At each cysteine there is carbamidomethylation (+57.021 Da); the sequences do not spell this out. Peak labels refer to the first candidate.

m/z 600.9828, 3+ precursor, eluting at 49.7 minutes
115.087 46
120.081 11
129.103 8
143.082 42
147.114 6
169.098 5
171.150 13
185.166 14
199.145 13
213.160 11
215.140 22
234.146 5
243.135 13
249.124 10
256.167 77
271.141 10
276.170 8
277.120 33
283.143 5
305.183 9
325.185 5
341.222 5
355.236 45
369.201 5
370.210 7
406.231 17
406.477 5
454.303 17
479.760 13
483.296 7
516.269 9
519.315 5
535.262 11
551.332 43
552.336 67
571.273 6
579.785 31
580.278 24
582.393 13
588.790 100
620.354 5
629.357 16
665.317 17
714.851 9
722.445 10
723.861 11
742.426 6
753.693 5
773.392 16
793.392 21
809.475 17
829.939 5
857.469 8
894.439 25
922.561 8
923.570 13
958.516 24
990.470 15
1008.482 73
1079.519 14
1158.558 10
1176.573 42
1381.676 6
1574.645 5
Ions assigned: 115.087 [a1]; 129.103 [y1-H2O]; 143.082 [b1]; 147.114 [y1]; 169.098 [PA internal]; 171.150 [VV-CO internal]; 185.166 [IV-CO internal]; 199.145 [VV internal]; 213.160 [IV internal]; 215.140 [LT internal]; 234.146 [y2]; 256.167 [b2]; 271.141 [VGN internal]; 283.143 [NPA internal]; 305.183 [y3]; 355.236 [b3]; 370.210 [VVGN internal]; 406.231 [y4]; 454.303 [b4]; 519.315 [y5]; 579.785 [y11-H2O^2]; 580.278 [y11-NH3^2]; 588.790 [y11^2]; 665.317 [y13-H2O^2]; 714.851 [y14-H2O^2]; 723.861 [y14^2]; 773.392 [y15^2]; 793.392 [y7]; 829.939 [y16^2]; 894.439 [y8]; 990.470 [y9-H2O]; 1008.482 [y9]; 1079.519 [y10]; 1158.558 [y11-H2O]; 1176.573 [y11]
Call: [+43.0058]-VIVVGNPANTNCLTASK
Probability correct: 99%
PTMs: carbamylation on the N-terminus
Elemental formula: C75H129N23O26S
Mass error: +3.7 ppm
Intensity explained: 67%
Bonds covered: 14 of 16
Protein match: Malate dehydrogenase, cytoplasmic (MDH1, P40925)
Neutral mass: 1799.927 Da

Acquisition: Sample from Homo sapiens. Proteins were proteolysed with trypsin. Fragmentation used: HCD.